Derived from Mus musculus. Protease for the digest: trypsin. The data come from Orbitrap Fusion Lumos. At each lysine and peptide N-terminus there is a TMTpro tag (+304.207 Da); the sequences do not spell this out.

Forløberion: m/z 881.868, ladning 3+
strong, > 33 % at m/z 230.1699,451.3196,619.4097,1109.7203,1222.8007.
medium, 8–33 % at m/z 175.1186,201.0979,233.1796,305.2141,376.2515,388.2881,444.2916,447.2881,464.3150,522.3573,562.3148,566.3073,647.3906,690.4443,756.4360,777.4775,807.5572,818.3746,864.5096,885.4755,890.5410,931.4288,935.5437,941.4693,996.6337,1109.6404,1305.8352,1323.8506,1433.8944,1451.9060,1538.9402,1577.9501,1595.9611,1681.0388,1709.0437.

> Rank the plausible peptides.
KATSLLTQSGLASSAPAK
Confidence: confident

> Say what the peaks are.
m/z 451.32: y1+
m/z 522.36: y2+
m/z 619.41: y3+
m/z 690.44: y4+
m/z 777.48: y5+
m/z 864.51: y6+
m/z 935.54: y7+
m/z 996.63: b4+
m/z 1109.72: b5+
m/z 1222.80: b6+
m/z 1323.85: b7+
m/z 1451.91: b8+
m/z 1538.94: b9+
m/z 1595.96: b10+
m/z 1709.04: b11+
m/z 890.54: b12++
m/z 1305.84: b7-H2O+
m/z 1433.89: b8-H2O+
m/z 1577.95: b10-H2O+
m/z 1681.04: a11+
m/z 305.21: cleaved tag

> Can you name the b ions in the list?
b4, b5, b6, b7, b8, b9, b10, b11 and b12.

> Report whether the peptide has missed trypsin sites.
Cleavage did not occur after K1; the total is 1.